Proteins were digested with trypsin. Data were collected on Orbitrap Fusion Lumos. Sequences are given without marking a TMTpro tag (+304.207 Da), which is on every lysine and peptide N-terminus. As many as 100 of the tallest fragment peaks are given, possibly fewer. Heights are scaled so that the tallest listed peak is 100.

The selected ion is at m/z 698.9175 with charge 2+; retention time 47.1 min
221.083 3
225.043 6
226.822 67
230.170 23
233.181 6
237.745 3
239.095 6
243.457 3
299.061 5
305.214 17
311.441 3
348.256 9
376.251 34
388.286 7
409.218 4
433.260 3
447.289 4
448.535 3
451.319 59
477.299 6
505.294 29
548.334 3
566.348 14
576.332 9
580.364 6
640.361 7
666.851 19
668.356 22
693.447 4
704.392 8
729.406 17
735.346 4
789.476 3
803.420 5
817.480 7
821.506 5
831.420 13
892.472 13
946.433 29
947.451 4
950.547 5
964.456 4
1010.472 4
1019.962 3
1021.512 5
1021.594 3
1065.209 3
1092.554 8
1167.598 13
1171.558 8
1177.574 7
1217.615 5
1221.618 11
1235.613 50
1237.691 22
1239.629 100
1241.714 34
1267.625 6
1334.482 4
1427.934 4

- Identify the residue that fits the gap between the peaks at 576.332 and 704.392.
  The gap comes to 128.060. The residue that fits is glutamine (Q), residue mass 128.059.

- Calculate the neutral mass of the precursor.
  1395.820 Da, where the mass equals 2 times (m/z − 1.00728).

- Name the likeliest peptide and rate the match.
  AAEQLEK [confident]

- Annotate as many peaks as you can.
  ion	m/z
cleaved tag	305.214
a1+	348.256
b1+	376.251
b2+	447.289
y1+	451.319
a3+	548.334
b3+	576.332
y2+	580.364
y3+	693.447
b4+	704.392
a5+	789.476
b5+	817.480
y4+	821.506
y5+	950.547
y6+	1021.594

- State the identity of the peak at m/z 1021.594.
  m/z 1021.594 is labelled y6+, which refers to the last 6 residues (AEQLEK), charge 1+.

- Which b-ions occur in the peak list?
  b1, b2, b3, b4 and b5.